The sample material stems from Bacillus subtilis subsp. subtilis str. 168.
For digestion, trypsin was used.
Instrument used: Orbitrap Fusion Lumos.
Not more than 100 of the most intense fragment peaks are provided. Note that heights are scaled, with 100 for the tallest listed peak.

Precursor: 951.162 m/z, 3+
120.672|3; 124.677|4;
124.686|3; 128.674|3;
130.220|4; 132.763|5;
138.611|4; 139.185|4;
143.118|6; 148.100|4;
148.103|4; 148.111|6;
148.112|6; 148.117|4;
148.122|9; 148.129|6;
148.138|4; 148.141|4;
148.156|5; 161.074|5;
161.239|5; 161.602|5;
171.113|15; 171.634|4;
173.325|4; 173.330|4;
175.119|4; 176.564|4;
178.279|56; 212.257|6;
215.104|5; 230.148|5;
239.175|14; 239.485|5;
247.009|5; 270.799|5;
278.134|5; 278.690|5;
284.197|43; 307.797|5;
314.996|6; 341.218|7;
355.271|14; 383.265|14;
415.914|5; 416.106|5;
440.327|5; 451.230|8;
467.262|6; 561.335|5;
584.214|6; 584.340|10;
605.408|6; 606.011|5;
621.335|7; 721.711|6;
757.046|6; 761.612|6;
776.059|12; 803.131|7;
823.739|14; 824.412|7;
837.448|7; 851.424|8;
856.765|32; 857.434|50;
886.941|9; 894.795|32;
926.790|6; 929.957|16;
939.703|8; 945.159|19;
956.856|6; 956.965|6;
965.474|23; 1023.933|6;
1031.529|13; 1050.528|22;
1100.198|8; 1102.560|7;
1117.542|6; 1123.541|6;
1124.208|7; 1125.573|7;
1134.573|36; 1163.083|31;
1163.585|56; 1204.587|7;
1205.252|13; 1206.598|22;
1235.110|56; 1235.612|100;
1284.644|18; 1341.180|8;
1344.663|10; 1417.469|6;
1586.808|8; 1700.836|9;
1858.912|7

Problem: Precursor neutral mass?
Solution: In daltons, 2850.464, from (m/z − 1.00728) × 3.

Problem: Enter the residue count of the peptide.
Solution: The peptide has 29 residues.

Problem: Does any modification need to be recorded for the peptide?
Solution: No.

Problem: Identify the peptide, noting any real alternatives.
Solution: VAIVGSGPAGLASADQLNQAGHSVTVFER, 99%

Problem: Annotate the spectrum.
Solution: 143.118: a2, 171.113: b2, 175.119: y1, 284.197: b3, 341.218: internal AIVG, 355.271: a4, 383.265: b4, 451.230: y3, 584.340: b7, 837.448: y7, 856.765: y26+++, 929.957: y17++, 945.159: parent-H2O+++, 956.965: y18-NH3++, 965.474: y18++, 1031.529: y9, 1050.528: y20++, 1102.560: y10, 1125.573: y22-H2O++, 1134.573: y22++, 1163.083: y23++, 1163.585: y23++ iso1, 1206.598: y24++, 1235.110: y25++, 1235.612: y25++ iso1, 1284.644: y26++, 1341.180: y27++, 1344.663: y12, 1700.836: y15, 1858.912: y17